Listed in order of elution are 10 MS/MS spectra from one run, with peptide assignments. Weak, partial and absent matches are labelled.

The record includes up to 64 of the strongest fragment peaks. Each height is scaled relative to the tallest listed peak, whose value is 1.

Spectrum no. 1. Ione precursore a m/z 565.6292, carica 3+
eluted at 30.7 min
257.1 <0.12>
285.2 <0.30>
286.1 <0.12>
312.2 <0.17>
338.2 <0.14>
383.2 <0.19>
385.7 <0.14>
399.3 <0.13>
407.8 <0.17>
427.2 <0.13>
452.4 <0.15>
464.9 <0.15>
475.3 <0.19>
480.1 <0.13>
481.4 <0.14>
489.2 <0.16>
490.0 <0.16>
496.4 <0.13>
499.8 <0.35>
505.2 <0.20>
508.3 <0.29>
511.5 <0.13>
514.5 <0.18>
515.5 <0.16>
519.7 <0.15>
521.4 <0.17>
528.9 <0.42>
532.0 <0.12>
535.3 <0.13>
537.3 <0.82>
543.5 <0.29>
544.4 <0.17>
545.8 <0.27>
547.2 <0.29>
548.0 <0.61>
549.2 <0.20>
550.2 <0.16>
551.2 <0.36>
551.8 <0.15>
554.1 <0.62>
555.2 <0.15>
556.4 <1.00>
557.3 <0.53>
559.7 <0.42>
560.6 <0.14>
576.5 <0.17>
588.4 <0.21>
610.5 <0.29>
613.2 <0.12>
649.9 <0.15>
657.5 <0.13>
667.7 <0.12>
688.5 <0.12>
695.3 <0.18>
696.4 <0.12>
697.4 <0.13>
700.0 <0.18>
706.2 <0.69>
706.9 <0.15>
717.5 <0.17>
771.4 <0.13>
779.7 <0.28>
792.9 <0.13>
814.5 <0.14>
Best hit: HFAAGAGTTGTINLAHR
Certainty: 99%
Theoretical neutral mass: 1693.8649 Da
Taxon: Cutibacterium granulosum
Labelled peaks:
257.1: a2
285.2: b2
312.2: y2
338.2: b3-H2O
383.2: y3
407.8: b9++
427.2: b4
496.4: y4
537.3: b6-H2O
543.5: b12++
559.7: p-H2O+++
610.5: y5
706.2: y15++
779.7: y16++
814.5: b9

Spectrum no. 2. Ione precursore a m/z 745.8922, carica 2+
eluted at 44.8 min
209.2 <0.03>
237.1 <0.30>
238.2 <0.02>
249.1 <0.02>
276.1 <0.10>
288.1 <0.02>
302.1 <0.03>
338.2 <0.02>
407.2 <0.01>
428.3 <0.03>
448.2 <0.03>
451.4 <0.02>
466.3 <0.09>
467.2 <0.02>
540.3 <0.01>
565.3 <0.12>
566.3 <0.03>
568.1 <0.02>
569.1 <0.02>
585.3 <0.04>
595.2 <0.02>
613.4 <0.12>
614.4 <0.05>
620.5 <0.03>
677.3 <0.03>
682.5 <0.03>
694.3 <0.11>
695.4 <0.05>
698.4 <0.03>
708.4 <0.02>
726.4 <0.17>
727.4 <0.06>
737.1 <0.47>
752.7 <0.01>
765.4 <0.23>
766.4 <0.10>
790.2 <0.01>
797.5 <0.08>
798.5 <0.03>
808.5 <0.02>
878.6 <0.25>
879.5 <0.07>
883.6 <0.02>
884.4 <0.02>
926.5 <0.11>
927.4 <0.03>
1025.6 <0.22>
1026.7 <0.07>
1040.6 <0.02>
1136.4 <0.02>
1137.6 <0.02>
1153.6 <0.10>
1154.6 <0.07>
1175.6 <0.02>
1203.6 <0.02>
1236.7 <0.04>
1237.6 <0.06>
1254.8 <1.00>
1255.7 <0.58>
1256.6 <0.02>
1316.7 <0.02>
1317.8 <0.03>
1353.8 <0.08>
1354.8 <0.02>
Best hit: HVTQFLAENYLR
Certainty: 99%
Theoretical neutral mass: 1489.7678 Da
Taxon: Cutibacterium granulosum
Labelled peaks:
209.2: a2
237.1: b2
338.2: b3
448.2: b4-H2O
466.3: b4
467.2: b4 M+1
565.3: y4
566.3: y4 M+1
585.3: a5
613.4: b5
614.4: b5 M+1
694.3: y5
695.4: y5 M+1
698.4: a6
708.4: b6-H2O
726.4: b6
727.4: b6 M+1
737.1: p-H2O++
765.4: y6
766.4: y6 M+1
797.5: b7
798.5: b7 M+1
878.6: y7
879.5: y7 M+1
926.5: b8
927.4: b8 M+1
1025.6: y8
1026.7: y8 M+1
1040.6: b9
1153.6: y9
1154.6: y9 M+1
1203.6: b10
1236.7: y10-H2O
1237.6: y10-NH3
1254.8: y10
1255.7: y10 M+1
1316.7: b11
1317.8: b11 M+1
1353.8: y11
1354.8: y11 M+1

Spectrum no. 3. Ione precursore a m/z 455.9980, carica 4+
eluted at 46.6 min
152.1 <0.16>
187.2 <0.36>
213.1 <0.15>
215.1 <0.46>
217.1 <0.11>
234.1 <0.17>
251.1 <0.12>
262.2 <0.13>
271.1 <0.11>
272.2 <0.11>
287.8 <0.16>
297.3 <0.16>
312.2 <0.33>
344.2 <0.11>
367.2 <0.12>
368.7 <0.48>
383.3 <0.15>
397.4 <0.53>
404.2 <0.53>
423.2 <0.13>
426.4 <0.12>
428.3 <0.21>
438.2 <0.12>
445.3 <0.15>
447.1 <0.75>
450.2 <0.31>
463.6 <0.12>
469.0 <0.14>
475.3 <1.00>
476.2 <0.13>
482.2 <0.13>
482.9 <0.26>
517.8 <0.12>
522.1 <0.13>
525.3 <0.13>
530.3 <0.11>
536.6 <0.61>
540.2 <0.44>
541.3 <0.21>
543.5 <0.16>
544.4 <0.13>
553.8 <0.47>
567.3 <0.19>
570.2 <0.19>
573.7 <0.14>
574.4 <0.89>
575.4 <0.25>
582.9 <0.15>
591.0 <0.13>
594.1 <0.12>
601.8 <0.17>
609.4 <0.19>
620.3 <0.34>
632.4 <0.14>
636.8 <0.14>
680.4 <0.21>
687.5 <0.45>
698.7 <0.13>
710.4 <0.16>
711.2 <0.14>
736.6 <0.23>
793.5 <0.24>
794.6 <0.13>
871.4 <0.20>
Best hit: LTVDGHIYSVPVDIHR
Certainty: 99%
Theoretical neutral mass: 1819.9581 Da
Taxon: Cutibacterium granulosum
Labelled peaks:
187.2: a2
215.1: b2
312.2: y2
368.7: b7++ or y6++
450.2: b8++
536.6: y14+++
540.2: y4
541.3: y4 M+1
543.5: y9++ or b10++
736.6: y6 or b7

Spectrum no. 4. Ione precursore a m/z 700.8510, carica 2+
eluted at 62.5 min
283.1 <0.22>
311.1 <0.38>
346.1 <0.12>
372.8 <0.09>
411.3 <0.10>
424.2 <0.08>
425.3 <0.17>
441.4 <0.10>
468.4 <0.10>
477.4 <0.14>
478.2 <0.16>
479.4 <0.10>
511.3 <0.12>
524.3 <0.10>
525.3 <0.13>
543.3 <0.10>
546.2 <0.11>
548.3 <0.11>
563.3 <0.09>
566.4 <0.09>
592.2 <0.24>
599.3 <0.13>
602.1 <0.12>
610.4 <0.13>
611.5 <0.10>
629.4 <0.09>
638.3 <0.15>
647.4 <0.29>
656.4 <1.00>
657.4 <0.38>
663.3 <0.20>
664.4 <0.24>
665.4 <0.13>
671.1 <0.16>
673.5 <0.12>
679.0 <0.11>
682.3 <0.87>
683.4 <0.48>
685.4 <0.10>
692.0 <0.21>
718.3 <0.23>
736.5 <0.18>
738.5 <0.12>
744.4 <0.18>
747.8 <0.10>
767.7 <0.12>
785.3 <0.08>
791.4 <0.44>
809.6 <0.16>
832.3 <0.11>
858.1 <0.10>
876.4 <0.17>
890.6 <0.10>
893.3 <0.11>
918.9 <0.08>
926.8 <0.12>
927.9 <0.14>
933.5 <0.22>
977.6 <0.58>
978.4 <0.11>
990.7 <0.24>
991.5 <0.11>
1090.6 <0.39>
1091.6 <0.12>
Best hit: FYLSVQDELMR
Certainty: 99%
Theoretical neutral mass: 1399.6806 Da
Taxon: Cutibacterium granulosum
Labelled peaks:
283.1: a2
311.1: b2
424.2: b3
511.3: b4
548.3: y4
610.4: b5
663.3: y5
692.0: p-H2O++
738.5: b6
791.4: y6
890.6: y7
977.6: y8
978.4: y8 M+1
1090.6: y9
1091.6: y9 M+1

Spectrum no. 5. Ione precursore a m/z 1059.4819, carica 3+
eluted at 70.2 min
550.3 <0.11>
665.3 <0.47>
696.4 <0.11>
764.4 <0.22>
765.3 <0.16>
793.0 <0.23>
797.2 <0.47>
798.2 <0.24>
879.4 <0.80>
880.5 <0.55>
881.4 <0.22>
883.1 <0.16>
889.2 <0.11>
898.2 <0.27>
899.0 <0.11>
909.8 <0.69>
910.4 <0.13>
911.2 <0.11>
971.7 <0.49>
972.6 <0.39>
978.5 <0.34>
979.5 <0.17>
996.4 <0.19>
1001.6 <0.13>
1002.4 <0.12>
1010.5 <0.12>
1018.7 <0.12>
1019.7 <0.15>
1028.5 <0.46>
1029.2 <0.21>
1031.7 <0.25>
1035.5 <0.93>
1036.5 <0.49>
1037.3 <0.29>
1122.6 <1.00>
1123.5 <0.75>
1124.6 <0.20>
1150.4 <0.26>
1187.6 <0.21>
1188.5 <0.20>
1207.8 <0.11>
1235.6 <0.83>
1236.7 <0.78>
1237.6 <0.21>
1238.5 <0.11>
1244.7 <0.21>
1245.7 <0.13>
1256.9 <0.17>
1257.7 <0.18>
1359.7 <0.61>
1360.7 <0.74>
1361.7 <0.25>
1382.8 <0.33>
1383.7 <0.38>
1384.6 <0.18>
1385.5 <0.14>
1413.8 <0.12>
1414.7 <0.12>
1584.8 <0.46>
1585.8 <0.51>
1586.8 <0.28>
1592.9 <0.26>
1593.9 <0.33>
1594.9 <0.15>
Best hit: AENLTHGDYWGDPQPLFLSGVDVDEDMR
Certainty: 99%
Theoretical neutral mass: 3175.4193 Da
Labelled peaks:
550.3: y4
665.3: y5
764.4: y6
793.0: b14++
797.2: y14++
879.4: y7
880.5: y7 M+1
889.2: b16-H2O++
898.2: b16++
909.8: y16++
971.7: b17++
978.5: y8
979.5: y8 M+1
1001.6: b9
1035.5: y9
1036.5: y9 M+1
1122.6: y10
1123.5: y10 M+1
1187.6: b10
1235.6: y11
1236.7: y11 M+1
1244.7: b11
1245.7: b11 M+1
1256.9: b23++
1359.7: b12
1382.8: y12
1584.8: b14
1585.8: b14 M+1
1592.9: y14

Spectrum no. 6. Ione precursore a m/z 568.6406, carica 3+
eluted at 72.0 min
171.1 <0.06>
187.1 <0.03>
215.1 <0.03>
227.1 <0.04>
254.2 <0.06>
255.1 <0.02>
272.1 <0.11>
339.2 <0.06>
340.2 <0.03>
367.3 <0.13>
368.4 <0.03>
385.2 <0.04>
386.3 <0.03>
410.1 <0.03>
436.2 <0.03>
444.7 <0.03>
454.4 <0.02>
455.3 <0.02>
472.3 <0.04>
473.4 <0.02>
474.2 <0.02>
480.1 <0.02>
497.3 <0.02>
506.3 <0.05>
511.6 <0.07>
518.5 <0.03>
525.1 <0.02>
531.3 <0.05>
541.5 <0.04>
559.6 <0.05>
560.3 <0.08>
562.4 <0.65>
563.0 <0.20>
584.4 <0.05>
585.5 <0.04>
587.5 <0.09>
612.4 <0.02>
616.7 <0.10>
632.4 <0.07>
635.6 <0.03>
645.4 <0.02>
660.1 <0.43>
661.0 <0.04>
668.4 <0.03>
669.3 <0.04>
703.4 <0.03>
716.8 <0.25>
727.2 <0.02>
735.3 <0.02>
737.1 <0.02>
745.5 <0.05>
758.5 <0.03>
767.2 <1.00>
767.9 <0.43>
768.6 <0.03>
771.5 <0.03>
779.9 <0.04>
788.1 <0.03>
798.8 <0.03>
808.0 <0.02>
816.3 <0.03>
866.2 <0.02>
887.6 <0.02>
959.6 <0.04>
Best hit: GITISIAHIEYQTEK at M+1
Certainty: 90%
Theoretical neutral mass: 1701.8938 Da
Labelled peaks:
171.1: b2
254.2: b3-H2O
272.1: b3
367.3: b4-H2O
368.4: b4-H2O M+1
385.2: b4
472.3: b5
562.4: p-H2O+++
616.7: y10++
660.1: y11++
668.4: y5
716.8: y12++
767.2: y13++

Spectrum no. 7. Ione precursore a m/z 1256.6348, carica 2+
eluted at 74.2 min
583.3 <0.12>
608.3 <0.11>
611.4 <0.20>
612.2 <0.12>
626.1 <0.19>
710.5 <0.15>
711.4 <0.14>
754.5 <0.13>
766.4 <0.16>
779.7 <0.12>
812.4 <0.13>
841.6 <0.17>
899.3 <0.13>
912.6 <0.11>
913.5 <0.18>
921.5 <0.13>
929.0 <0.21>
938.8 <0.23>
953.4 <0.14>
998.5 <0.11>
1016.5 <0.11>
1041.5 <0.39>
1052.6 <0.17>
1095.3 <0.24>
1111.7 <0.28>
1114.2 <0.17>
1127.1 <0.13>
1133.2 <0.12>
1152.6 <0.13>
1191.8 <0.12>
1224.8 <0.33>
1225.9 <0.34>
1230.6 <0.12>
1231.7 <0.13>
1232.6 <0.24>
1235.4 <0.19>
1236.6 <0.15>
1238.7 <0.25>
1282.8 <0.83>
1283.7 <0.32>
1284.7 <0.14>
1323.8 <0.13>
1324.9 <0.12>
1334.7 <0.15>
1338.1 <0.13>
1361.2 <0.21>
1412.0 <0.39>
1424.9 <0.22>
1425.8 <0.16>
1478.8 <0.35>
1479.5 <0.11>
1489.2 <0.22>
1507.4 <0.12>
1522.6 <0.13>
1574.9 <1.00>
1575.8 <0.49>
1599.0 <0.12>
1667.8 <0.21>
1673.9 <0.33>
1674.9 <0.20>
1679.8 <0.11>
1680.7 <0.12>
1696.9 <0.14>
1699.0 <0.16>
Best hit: LQLNDAALVYEPETSTALGFGFR
Certainty: 60%
Labelled peaks:
583.3: y5
921.5: b9-NH3
938.8: b9
1282.8: y12
1283.7: y12 M+1
1412.0: y13
1574.9: y14
1575.8: y14 M+1
1673.9: y15
1674.9: y15 M+1

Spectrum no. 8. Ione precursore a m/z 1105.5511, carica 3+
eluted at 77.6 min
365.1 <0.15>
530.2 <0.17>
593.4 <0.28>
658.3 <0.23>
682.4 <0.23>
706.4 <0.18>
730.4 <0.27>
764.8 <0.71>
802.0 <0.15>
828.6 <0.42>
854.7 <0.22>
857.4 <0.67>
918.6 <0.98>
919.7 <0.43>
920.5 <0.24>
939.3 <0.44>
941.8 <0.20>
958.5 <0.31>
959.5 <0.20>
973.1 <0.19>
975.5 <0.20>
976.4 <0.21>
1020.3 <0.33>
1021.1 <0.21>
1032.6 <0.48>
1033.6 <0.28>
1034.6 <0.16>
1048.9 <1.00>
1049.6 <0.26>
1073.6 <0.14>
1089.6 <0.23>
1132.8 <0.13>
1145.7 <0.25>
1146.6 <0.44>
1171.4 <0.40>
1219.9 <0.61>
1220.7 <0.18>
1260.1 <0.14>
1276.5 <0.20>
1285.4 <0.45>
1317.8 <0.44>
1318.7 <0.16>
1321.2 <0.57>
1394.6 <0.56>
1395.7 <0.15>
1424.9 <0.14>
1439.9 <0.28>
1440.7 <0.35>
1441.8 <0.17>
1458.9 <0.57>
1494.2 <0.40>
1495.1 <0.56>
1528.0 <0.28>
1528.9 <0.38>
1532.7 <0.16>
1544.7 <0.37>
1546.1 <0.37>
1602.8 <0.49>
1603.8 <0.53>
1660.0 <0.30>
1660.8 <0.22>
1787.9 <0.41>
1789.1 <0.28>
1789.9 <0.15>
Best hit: NLTAEFADLMLGYYGKPIGDLNPDIVEM[Oxidation]AK
Certainty: 99%
Theoretical neutral mass: 3313.6251 Da
Taxon: Cutibacterium granulosum
Labelled peaks:
365.1: y3
593.4: y5
658.3: b6-H2O
706.4: y6
730.4: b7-NH3
802.0: b14++
828.6: y15++
857.4: y16++
918.6: y8
919.7: y8 M+1
958.5: b9-NH3
959.5: b9-NH3 M+1
975.5: b9
1020.3: y18++
1032.6: y9
1033.6: y9 M+1
1048.9: y19++
1089.6: b10-NH3
1145.7: y10
1317.8: y12
1318.7: y12 M+1
1439.9: b13
1494.2: y27++
1528.0: y14
1544.7: y28++
1602.8: b14
1603.8: b14 M+1
1660.0: b15
1660.8: b15 M+1
1787.9: b16

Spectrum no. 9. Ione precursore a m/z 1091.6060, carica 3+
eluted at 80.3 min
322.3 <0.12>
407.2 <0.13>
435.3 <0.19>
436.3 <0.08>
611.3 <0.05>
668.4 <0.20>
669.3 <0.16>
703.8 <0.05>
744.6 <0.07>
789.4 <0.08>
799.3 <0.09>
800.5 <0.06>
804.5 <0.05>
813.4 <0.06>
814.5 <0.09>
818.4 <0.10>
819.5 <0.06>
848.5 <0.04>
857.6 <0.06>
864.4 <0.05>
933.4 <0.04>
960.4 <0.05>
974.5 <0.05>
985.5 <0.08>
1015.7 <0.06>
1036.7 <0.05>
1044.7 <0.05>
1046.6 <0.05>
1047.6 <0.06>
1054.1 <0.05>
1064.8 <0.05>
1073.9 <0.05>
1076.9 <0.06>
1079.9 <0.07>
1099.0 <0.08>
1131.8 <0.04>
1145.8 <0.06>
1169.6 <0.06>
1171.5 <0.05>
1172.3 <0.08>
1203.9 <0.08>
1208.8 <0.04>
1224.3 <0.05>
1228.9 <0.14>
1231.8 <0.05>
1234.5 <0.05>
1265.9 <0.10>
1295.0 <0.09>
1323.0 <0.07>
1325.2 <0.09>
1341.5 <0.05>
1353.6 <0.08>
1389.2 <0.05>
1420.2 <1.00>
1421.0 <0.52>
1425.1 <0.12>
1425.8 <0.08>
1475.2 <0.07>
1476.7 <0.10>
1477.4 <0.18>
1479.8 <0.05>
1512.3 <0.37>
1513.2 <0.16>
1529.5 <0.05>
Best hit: LHAIPVLLQLPVGAEDKFEGVIDLIEMNAK
Certainty: 90%
Theoretical neutral mass: 3271.7890 Da
Taxon: Cutibacterium granulosum
Labelled peaks:
322.3: b3
435.3: b4
436.3: b4 M+1
744.6: b7
818.4: y7
819.5: y7 M+1
857.6: b8
933.4: y8
1046.6: y9
1064.8: b20++
1099.0: b10
1145.8: y10
1208.8: y22++
1295.0: b12
1341.5: b25++
1420.2: y26++
1476.7: y27++
1512.3: y28++

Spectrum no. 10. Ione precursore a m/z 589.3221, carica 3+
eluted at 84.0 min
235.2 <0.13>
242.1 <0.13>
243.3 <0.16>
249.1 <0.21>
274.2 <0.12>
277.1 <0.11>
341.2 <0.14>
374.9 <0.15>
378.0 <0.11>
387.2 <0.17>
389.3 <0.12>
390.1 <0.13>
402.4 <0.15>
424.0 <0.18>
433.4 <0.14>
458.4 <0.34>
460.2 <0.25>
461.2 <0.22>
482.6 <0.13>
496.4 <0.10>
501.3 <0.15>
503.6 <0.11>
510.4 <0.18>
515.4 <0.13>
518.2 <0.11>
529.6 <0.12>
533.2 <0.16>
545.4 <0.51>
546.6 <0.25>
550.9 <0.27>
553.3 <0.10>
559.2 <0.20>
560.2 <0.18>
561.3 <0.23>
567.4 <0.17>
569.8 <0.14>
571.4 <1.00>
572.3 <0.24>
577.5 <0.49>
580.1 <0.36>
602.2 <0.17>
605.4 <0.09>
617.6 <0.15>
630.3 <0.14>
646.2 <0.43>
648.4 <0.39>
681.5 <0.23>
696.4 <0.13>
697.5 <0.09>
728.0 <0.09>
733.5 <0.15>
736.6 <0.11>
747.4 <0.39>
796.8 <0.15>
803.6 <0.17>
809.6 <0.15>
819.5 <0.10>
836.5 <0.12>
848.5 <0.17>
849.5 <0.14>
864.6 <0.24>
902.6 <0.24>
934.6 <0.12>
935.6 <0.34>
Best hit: YILAGADVVMSTSALVR
Certainty: 99%
Theoretical neutral mass: 1764.9444 Da
Taxon: Cutibacterium granulosum
Labelled peaks:
274.2: y2
387.2: y3
402.4: b8++
458.4: y4
482.6: y9++
518.2: b5
545.4: y5
571.4: b6-H2O
572.3: b6-H2O M+1
646.2: y6 or b13-H2O++
733.5: y7
803.6: b8
864.6: y8
902.6: b9

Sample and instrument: The sample was sourced from Cutibacterium granulosum DSM 20700. The enzyme used for digestion was trypsin. Acquired on Orbitrap Fusion Lumos with CID. Fragment masses are of low resolution, good to about 0.5 m/z.